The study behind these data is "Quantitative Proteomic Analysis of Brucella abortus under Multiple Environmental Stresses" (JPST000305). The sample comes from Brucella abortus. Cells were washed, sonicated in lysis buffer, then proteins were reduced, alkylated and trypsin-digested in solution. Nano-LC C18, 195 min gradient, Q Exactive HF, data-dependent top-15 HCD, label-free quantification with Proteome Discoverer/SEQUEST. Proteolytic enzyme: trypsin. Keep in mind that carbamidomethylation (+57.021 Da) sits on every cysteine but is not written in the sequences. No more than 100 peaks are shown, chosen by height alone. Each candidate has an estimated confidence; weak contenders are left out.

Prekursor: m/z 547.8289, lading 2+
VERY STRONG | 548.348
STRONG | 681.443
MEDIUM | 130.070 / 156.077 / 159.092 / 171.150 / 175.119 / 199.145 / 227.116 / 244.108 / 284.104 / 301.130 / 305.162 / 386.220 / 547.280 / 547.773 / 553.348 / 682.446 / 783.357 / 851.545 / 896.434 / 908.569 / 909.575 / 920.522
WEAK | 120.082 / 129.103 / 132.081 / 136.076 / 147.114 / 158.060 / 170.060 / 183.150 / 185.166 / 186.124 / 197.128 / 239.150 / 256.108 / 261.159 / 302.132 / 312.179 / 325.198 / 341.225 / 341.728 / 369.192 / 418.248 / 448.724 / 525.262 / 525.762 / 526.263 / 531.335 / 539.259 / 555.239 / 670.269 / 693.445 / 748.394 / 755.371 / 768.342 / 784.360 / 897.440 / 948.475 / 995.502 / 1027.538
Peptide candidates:
1. WGGIPARPIK (99%)
Formula: C52H83N15O11 | Error: +3.3 ppm | Backbone bonds with an ion: 5 of 9 | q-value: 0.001 | Protein's organism: Brucella abortus | Measured neutral mass: 1093.643 Da | Residues whose order the peaks leave open: P5-I9
Fragment matches:
y1 147.114
y6 681.443
y6++ 341.225
y8 851.545
y9 908.569
b2 244.108
b3 301.130
y1-H2O 129.103
int(PAR) 325.198
immonium W 159.092
b3 13C 302.132
y6++ 13C 341.728
y6 13C 682.446
y9 13C 909.575